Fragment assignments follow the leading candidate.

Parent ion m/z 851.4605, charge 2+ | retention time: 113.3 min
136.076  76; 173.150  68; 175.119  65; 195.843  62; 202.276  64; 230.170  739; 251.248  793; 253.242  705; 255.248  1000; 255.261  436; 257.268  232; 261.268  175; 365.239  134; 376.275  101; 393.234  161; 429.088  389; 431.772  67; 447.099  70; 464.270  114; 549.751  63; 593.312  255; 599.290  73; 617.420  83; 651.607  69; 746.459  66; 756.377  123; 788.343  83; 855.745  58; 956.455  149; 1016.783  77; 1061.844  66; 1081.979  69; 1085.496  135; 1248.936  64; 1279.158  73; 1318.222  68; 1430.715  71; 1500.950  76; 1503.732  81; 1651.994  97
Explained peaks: 230.17 (cleaved tag), 593.31 (b3), 393.23 (b1), 956.46 (b6), 1085.50 (b7), 365.24 (a1), 756.38 (b4), 464.27 (b2), 376.28 (y1), 617.42 (y3), 136.08 (immonium Y), 746.46 (y4)
Plausible peptides:
1) [TMT6plex]-YAEYAEELQK[TMT6plex] (near certain, 99%)
Mods: a TMT 6/10/11-plex tag on the N-terminus and a TMT 6/10/11-plex tag on K10
Monoisotopic mass: 1700.9027 Da
Error: +2.2 ppm
Bonds covered: 7 of 9
Species: Cyprinodon variegatus
Residues whose order the peaks leave open: A5-E6, L8-Q9

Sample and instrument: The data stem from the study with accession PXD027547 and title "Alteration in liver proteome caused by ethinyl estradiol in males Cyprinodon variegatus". The sample comes from Cyprinodon variegatus. Sample conditions: run type: fraction series; material: liver; sex: male; TMT mix: 5 ethinyl estradiol 100 ng/L pools and 5 solvent control (DMSO) pools; time: 7 days exposure. The enzyme used for digestion was trypsin. Instrument = LTQ Orbitrap Elite.